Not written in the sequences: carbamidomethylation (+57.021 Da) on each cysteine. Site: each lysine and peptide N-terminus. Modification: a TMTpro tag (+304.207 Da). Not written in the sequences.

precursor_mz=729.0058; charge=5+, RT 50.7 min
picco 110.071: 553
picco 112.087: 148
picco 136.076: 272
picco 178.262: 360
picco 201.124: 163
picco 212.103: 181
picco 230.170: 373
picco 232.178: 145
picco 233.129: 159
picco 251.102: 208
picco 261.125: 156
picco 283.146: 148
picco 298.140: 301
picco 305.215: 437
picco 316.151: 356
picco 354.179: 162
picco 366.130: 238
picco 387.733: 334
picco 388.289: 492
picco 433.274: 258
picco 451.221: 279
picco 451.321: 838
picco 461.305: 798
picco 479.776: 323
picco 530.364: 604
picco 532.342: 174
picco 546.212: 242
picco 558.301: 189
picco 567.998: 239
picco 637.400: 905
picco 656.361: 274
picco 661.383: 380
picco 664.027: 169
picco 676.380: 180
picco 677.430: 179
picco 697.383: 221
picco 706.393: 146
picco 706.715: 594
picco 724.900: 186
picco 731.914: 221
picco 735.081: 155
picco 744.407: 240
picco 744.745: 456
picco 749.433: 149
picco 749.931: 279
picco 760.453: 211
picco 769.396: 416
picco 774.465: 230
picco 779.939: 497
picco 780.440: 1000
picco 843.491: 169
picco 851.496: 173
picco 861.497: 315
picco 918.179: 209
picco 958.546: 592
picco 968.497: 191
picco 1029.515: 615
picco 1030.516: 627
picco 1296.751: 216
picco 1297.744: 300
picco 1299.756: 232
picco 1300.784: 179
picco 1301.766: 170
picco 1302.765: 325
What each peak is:
| m/z | ion |
|---|---|
| 451.321 | y1 +K |
| 637.400 | y2 +W |
| 774.465 | y3 +H |
| 387.733 | y3++ |
| 958.546 | y5 +PS |
| 479.776 | y5++ |
| 656.361 | y9++ |
| 433.274 | b1 +Q |
| 532.342 | b2 +V |
| 661.383 | b3 +E |
| 760.453 | b4 +V |
| 861.497 | b5 +T |
| 851.496 | b10++ |
| 567.998 | b10+++ |
| 664.027 | b12+++ +QC |
| 706.715 | b13+++ +Q |
| 744.407 | b14+++ +L |
| 697.383 | y10-NH3++ |
| 843.491 | b5-H2O |
| 354.179 | int(GPAQ) |
| 110.071 | immonium H |
| 305.215 | tag ion |
| 744.745 | b14+++ isotope |
ID: QVEVTVHKGDQCQLVGPAQPSHWK - high
PTMs: only the fixed ones | Elemental formula: C143[13C]21H261N39[15N]6O45S | Calculated monoisotopic mass: 3639.9766 Da | Precursor mass error: +4.4 ppm | Backbone bonds with an ion: 14 of 23 | Organism: Mus musculus | Observed mass: 3639.993 Da | Residues the ladder does not order: V6-D10, Q11-C12, G16-Q19, P20-S21

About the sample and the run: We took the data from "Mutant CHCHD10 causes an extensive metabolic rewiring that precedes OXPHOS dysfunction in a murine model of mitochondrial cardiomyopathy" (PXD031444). Sample origin: Mus musculus. Sample details: material: heart. Proteolysis: trypsin. The mass spectrometer used was Orbitrap Fusion Lumos, with HCD as the fragmentation method.